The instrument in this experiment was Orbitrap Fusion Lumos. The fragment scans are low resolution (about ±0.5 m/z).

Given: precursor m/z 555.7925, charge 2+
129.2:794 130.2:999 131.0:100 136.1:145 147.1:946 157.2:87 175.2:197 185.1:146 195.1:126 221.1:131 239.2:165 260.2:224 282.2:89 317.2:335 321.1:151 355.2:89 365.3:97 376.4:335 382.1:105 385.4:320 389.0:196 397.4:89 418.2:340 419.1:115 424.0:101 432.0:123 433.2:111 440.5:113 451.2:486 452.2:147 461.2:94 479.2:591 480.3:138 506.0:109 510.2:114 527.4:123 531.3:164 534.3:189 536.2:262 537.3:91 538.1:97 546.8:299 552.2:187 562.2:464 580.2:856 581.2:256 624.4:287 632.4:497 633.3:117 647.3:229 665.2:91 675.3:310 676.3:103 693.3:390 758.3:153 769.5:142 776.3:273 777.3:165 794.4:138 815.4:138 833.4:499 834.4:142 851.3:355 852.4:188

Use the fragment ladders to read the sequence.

The uncharged mass of the precursor at m/z 555.7925 (2+) is 1109.570 Da.

Series: y; read from: C-terminus; start: water plus a proton (19.018):
y1 147.1: +128.1 = K/Q
y2 260.2: +113.1 = L/I
y3 317.2: +57.0 = G
y4 418.2: +101.0 = T
y5 531.3: +113.1 = L/I
y6 632.4: +101.1 = T
y7 769.5: +137.1 = H
The gap from the last y ion to the whole peptide (MH+) is 341.1, which corresponds to residues left unassigned

b ladder, read from the N-terminal end, beginning with a proton (1.007):
b 479.2: +478.2 = residues left unassigned
b 580.2: +101.0 = T
b 693.3: +113.1 = L/I
b 794.4: +101.1 = T
b 851.3: +56.9 = G
Step from the final b ion to the whole peptide (MH+ - H2O): 241.3 = a gap (could be K/Q + L/I, in either order)

Sequence with mass gaps: [341.1]HTLTGL(K/Q). Read L as L or I.

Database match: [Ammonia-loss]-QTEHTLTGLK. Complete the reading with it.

341.1 Da is [Ammonia-loss]-QTE, whose residues add up to 341.122.
The peptide's calculated mass is 1109.572 Da.

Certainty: 99%
Annotated peaks: 147.1 y1; 580.2 b5; 129.2 y1-H2O; 479.2 b4; 833.4 b8-H2O; 632.4 y6; 451.2 a4; 562.2 b5-H2O; 693.3 b6; 851.3 b8; 418.2 y4; 317.2 y3; 385.4 y7++; 675.3 b6-H2O; 546.8 precursor-H2O++; 776.3 b7-H2O; 581.2 b5 13C; 260.2 y2; 852.4 b8 13C; 531.3 y5; 185.1 a2; 769.5 y7; 794.4 b7; 480.3 b4 13C; 195.1 b2-H2O; 633.3 y6 13C; 419.1 y4 13C; 461.2 b4-H2O